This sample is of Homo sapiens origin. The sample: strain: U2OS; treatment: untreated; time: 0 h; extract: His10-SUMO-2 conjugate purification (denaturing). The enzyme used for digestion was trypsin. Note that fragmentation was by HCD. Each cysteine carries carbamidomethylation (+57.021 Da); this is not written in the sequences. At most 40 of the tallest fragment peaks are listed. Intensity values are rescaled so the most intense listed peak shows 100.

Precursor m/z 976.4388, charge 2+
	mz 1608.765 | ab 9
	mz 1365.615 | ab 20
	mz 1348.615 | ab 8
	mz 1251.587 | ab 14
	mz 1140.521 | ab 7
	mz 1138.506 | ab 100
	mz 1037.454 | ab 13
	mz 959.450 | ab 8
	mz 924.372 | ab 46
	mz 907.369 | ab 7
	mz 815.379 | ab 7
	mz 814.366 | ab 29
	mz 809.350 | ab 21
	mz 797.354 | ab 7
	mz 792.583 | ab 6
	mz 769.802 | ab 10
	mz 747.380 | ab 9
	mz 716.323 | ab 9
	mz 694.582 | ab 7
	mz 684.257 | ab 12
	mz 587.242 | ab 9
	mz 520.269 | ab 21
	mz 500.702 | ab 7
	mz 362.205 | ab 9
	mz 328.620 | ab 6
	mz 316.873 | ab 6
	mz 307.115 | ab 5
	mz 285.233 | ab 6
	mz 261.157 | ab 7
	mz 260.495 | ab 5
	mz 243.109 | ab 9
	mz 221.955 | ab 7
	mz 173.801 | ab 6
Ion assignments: y2 +NK at 261.157, y3 +T at 362.205, y5 +GT at 520.269, y7 +CE at 809.350, y8 +D at 924.372, y9 +L at 1037.454, y10 +T at 1138.506, y11 +I at 1251.587, y12 +N at 1365.615, b5 at 587.242, b7 +NI at 814.366, y12-NH3 at 1348.615, b6-NH3 at 684.257, b7-NH3 at 797.354, internal QN at 243.109
Best hit: DTQNQNITLDCEGTTNK
Est. probability: 0.99
Also possible: n/a
PTMs: only the fixed ones
Formula: C76H126N24O34S
Calculated monoisotopic mass: 1950.8589 Da
Precursor mass error: +2.1 ppm
Backbone bonds with an ion: 9 of 16
Protein match: Inactive histone-lysine N-methyltransferase 2E (KMT2E, Q8IZD2)
Position in protein: 503-519
Organism: Homo sapiens
Residues whose order the peaks leave open: D1-Q5, C11-E12, G13-T14, N16-K17